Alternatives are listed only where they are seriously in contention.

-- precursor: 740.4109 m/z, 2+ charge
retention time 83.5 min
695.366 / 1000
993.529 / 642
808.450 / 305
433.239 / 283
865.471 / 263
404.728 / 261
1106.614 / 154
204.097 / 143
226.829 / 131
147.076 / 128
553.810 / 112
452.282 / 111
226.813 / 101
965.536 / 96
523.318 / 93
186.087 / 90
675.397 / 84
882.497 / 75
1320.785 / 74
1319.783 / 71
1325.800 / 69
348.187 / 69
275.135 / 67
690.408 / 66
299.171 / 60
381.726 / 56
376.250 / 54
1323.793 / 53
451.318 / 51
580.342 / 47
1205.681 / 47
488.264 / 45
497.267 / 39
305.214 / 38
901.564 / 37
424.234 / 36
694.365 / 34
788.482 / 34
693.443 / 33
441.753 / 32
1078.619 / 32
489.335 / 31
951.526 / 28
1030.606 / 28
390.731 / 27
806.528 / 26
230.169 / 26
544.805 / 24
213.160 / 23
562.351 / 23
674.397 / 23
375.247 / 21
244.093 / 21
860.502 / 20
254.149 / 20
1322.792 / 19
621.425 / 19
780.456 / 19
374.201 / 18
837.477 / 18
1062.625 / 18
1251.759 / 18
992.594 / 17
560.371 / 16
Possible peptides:
1. (tmtpro)-FAGDLGQLVAGQ [near certain, 99%]
Modified residues: a TMTpro tag on the N-terminus
Intensity explained: 60%
Backbone bonds with an ion: 11 of 11
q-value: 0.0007
Peptide ends: one end was not made by the enzyme
Order not shown by the fragments: none
Matched peaks: 147.08: y1; 204.10: y2; 275.14: y3; 374.20: y4; 452.28: b1; 523.32: b2; 580.34: b3; 695.37: b4; 808.45: b5; 865.47: b6; 993.53: b7; 1106.61: b8; 1205.68: b9; 186.09: y2-H2O; 780.46: a5; 837.48: a6; 965.54: a7; 1078.62: a8; 213.16: LV internal; 244.09: AGD internal; 299.17: LGQ internal; 305.21: cleaved tag

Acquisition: The proteins were cleaved with trypsin. Instrument = Orbitrap Fusion Lumos.